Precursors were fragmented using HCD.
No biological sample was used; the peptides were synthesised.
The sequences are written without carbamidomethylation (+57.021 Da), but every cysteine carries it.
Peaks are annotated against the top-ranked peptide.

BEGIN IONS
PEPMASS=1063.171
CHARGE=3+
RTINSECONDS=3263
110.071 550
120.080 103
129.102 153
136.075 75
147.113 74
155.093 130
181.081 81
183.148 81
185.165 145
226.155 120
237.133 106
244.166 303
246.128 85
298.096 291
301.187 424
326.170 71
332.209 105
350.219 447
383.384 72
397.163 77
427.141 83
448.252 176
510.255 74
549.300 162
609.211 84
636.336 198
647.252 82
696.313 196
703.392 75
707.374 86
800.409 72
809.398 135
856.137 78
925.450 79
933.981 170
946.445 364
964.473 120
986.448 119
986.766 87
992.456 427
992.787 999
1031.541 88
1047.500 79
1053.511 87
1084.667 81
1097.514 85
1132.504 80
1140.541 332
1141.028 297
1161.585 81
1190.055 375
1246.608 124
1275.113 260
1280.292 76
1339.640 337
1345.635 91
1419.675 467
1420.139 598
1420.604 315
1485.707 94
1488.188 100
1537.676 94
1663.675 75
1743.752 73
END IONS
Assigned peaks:
147.11  y1
244.17  y2
301.19  y3
448.25  y4
549.30  y5
636.34  y6
707.37  y7
1053.51  y10
1345.64  y12
946.45  y16^2
1140.54  y19^2
1190.06  y20^2
1246.61  y21^2
1275.11  y22^2
1339.64  y23^2
1419.68  y24^2
1488.19  y25^2
992.46  y25^3
350.22  b3
510.26  b4
696.31  b6
809.40  b7
129.10  y1-H2O
226.16  y2-H2O
332.21  b3-H2O
185.17  a2
237.13  int(VH)
298.10  int(HC)
397.16  int(VHC)
427.14  int(HCE)
110.07  immonium H
120.08  immonium F
136.08  immonium Y
992.79  y25^3 iso1
Proposed sequence: IVHCEGIVSWDNLYREYNTMASTFGPK
Probability: 99%
Could also be: none
Theoretical neutral mass: 3186.4903 Da
Bond coverage: 17 of 26
Measured neutral mass: 3186.491 Da
Order taken from the database: I1-V2, S9-D11, N12-R15, E16-Y17, N18-M20